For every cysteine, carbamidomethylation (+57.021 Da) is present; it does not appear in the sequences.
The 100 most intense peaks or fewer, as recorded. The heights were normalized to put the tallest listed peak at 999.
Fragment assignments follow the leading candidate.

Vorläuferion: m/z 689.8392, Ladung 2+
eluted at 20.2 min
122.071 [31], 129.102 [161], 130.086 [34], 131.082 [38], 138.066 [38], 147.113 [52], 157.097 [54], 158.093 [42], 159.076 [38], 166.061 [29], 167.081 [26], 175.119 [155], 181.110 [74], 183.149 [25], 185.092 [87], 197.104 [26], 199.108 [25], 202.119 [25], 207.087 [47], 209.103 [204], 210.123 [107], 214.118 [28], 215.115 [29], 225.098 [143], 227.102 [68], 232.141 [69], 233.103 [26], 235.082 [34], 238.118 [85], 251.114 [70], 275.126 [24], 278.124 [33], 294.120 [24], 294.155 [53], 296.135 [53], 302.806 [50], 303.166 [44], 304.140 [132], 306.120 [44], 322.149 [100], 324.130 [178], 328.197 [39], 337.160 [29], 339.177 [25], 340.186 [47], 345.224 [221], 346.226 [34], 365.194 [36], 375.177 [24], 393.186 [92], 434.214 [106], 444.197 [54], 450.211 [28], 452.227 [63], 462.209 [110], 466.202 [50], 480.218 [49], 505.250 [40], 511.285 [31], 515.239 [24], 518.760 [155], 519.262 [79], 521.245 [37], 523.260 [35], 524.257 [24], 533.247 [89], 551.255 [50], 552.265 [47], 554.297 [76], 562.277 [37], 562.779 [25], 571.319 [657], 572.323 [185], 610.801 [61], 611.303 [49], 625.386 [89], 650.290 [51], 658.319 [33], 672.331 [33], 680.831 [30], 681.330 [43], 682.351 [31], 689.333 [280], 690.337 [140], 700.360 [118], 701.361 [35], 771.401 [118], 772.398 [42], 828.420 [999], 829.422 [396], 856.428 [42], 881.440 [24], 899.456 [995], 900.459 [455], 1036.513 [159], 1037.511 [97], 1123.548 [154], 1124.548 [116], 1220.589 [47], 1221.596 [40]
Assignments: y1 = 175.119, y2 = 232.141, y3 = 345.224, y5 = 571.319, y6 = 700.360, y7 = 771.401, y8 = 828.420, y9 = 899.456, y10 = 1036.513, y10^2+ = 518.760, y11 = 1123.548, y11^2+ = 562.277, y12 = 1220.589, y12^2+ = 610.801, b2 = 159.076, b5 = 480.218, b6 = 551.255, y1-NH3 = 158.093, y2-NH3 = 215.115, y3-NH3 = 328.197, y5-NH3 = 554.297, y6-H2O = 682.351, y9-H2O = 881.440, b3-H2O = 238.118, b5-H2O = 462.209, b6-H2O = 533.247, a2 = 131.082, a5 = 452.227, a6 = 523.260, parent-H2O^2+ = 680.831, parent-NH3^2+ = 681.330, int(PS-CO) = 157.097, int(PS-H2O) = 167.081, int(HA-CO) = 181.110, int(PS) = 185.092, int(SH-CO) = 197.104, int(TP) = 199.108, int(SH-H2O) = 207.087, int(HA) = 209.103, int(SH) = 225.098, int(EP) = 227.102, int(SHA-H2O) = 278.124, int(SHA) = 296.135, int(PSH-H2O) = 304.140, int(PSH) = 322.149, int(HAGA) = 337.160, int(PEL) = 340.186, int(PSHA) = 393.186, int(PSHAG) = 450.211, int(PSHAGA) = 521.245, y3 M+1 = 346.226, y10^2+ M+1 = 519.262, y11^2+ M+1 = 562.779, y5 M+1 = 572.323, y12^2+ M+1 = 611.303, y6 M+1 = 701.361, y7 M+1 = 772.398, y8 M+1 = 829.422, y9 M+1 = 900.459, y10 M+1 = 1037.511, y11 M+1 = 1124.548, y12 M+1 = 1221.596
Match: GTPSHAGAEPELGR
Conf.: high
Alternatives: none found
Mods: none
Molecular formula: C57H91N19O21
Error: +0.1 ppm
Share of listed intensity explained: 78%
Bonds covered: 11 of 13
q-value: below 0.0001
Protein: Probable aminohydrolase (PMI3674, B4EXM4)
Location: 228-241
Precursor neutral mass: 1377.664 Da
Residues whose order the peaks leave open: G1-T2, P10-E11

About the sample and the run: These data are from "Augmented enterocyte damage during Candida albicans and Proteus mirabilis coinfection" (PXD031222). Organisms in this study: Candida albicans and Proteus mirabilis HI4320. Peptides were produced with trypsin as the protease. MS/MS acquired on Q Exactive HF.